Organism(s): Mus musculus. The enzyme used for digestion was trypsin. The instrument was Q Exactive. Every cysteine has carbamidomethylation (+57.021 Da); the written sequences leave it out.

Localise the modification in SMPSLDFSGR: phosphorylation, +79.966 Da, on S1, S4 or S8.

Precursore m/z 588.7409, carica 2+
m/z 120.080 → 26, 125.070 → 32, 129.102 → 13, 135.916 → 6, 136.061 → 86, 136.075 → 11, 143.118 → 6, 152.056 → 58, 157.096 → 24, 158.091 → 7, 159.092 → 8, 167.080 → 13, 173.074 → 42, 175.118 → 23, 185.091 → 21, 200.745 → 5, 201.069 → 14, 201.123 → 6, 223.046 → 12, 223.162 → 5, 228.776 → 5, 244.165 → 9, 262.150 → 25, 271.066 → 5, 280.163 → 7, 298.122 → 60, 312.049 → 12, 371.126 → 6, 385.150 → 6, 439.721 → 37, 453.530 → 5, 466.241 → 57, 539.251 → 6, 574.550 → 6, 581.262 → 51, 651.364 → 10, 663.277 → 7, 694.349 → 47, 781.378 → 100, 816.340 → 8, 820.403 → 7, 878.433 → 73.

Evidence: y8++ at 439.721, y7 at 781.378 and y8 at 878.433. Fits S1. Does not fit S4. A fit to y4 at 466.241, y7 at 781.378 and y8 at 878.433 is obtained with S1 and not with S8. The modification sits at S1, so the peptide is S[Phospho]MPSLDFSGR.

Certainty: 99%
Assignments: imm F (120.080), PS-CO internal (157.096), y1-NH3 (158.091), PS-H2O internal (167.080), y1 (175.118), PS internal (185.091), b2-H3PO4 (201.069), SL internal (201.123), b3-H3PO4 (298.122), b4-H3PO4 (385.150), y8++ (439.721), y4 (466.241), y5 (581.262), y6 (694.349), y7 (781.378), y8 (878.433)